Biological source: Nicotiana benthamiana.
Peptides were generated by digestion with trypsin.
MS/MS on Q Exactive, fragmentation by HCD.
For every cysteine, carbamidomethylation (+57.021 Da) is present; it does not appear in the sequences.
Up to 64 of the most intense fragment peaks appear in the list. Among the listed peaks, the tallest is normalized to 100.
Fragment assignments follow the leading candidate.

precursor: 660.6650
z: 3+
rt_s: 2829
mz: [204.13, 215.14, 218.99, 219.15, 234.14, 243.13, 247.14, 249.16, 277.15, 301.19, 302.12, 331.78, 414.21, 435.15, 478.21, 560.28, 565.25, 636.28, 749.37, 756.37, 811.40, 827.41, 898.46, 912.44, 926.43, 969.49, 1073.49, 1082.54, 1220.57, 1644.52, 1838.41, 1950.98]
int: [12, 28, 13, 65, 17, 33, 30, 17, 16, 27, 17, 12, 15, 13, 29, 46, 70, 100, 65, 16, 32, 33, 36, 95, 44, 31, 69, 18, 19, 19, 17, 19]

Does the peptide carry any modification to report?
Nope.

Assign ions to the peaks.
* 636.28 = y(6)
* 912.44 = y(8)
* 565.25 = y(5)
* 749.37 = y(7)
* 898.46 = b(9)
* 243.13 = b(2)
* 827.41 = b(8)
* 969.49 = b(10)
* 478.21 = y(4)
* 215.14 = a(2)
* 1082.54 = y(10)
* 249.16 = int(YL-28)
* 234.14 = y(2)
* 277.15 = int(YL)
* 756.37 = b(7)

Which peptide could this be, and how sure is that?
LEVEDVAAAAVYLASDESK
Probability correct: 0.99
Not ruled out: none in contention
Another precursor seems to contribute: VFFDWSDYLK (2+), giving b(2) 247.14, y(6) 811.40, y(7) 926.43, y(8) 1073.49, y(9) 1220.57